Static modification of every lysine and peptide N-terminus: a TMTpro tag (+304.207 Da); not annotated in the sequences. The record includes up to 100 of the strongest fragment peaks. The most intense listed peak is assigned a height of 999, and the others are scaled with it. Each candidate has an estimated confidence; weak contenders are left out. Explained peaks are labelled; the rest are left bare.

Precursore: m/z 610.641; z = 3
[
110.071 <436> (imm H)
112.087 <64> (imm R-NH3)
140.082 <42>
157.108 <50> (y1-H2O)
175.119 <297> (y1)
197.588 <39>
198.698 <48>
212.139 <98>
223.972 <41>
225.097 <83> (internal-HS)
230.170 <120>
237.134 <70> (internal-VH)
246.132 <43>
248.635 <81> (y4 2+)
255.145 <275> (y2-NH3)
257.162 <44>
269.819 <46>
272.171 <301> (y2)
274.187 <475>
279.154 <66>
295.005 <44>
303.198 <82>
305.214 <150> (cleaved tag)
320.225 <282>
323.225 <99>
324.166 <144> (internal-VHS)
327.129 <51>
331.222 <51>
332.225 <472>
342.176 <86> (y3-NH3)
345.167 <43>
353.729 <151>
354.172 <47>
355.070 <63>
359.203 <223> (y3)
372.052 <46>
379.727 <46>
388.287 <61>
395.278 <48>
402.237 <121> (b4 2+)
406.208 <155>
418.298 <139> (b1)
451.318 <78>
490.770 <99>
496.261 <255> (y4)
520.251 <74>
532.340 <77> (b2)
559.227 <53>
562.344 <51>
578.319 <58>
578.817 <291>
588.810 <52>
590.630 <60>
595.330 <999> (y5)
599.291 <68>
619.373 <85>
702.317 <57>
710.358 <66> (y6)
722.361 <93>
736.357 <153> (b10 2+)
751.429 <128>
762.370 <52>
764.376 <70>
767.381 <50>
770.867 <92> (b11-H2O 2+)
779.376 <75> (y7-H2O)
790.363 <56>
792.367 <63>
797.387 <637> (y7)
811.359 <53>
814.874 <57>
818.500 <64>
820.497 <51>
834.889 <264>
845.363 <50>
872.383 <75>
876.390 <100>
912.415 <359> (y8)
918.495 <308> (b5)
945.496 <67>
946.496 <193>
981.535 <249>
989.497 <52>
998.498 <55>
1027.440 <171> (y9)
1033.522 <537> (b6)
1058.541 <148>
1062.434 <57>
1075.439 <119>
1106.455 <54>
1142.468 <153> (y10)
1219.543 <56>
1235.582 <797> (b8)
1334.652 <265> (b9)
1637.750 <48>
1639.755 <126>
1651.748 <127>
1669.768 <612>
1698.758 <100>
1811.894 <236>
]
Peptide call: LNRDDDSDVHSPR [confident]
Modified residues: only the fixed ones
Formula: C68[13C]7H121N23[15N]2O28
Monoisotopic mass: 1828.8988 Da
Matched intensity: 50%
Cleavages seen: 12 of 12
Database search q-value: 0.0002
From protein: Sorbin and SH3 domain-containing protein 1 (Sorbs1, Q62417)
Precursor neutral mass: 1828.901 Da
Residues whose order the peaks leave open: none

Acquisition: Sample organism: Mus musculus. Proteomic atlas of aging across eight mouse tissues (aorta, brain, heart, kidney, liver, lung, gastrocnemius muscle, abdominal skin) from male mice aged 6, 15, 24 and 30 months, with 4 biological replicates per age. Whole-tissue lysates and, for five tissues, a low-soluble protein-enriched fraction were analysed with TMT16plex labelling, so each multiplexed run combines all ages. Experimental condition: strain: C57BL/6J; genotype: wild type; mixed in run: ages 6, 15, 24 and 30 months. Protein digestion was performed with trypsin. Note that the instrument was Orbitrap Fusion Lumos.